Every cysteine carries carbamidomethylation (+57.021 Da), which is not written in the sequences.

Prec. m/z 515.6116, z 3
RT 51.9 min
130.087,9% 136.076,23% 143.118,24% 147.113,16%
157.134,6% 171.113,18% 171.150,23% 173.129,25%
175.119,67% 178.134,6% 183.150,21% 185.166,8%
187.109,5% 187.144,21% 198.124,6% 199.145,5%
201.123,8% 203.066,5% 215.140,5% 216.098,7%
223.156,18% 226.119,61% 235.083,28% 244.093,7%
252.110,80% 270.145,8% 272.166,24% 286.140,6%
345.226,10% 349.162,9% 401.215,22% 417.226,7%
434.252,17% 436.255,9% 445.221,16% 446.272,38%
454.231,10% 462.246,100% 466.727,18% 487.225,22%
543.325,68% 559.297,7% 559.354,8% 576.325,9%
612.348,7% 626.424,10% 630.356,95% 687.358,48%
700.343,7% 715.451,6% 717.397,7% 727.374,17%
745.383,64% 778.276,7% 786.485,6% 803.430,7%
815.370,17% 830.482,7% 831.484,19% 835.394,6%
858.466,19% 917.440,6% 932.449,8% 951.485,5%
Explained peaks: 175.119 [y1 +R] | 345.226 [y3 +AV] | 446.272 [y4 +T] | 543.325 [y5 +P] | 272.166 [y5^2] | 630.356 [y6 +S] | 745.383 [y7 +D] | 858.466 [y8 +L] | 252.110 [b2 +NH] | 349.162 [b3 +P] | 462.246 [b4 +I] | 559.297 [b5 +P] | 687.358 [b6 +Q] | 612.348 [y6-H2O] | 727.374 [y7-H2O] | 235.083 [b2-NH3] | 445.221 [b4-NH3] | 434.252 [a4] | 143.118 [int(AV-CO)] | 171.113 [int(AV)] | 198.124 [int(PQ-CO)] | 203.066 [int(DS)] | 226.119 [int(PQ)] | 270.145 [int(PTA)] | 286.140 [int(SPT)] | 436.255 [int(PIPQ)] | 454.231 [int(PQLD)]
Assignment: NHPIPQLDSPTAVR
Assignment confidence: 99%
Elemental formula: C67H109N21O21; Matched intensity: 67%; Bonds covered: 11 of 13; Protein: Quinone oxidoreductase-like protein 2 isogeny (KK1_024352, A0A151SGB1); Species: Cajanus cajan

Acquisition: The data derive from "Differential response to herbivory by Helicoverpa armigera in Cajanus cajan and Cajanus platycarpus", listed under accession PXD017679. The sample was obtained from Cajanus cajan. Experimental condition: material: leaf. The peptides come from proteins digested with trypsin. Source instrument: Q Exactive HF.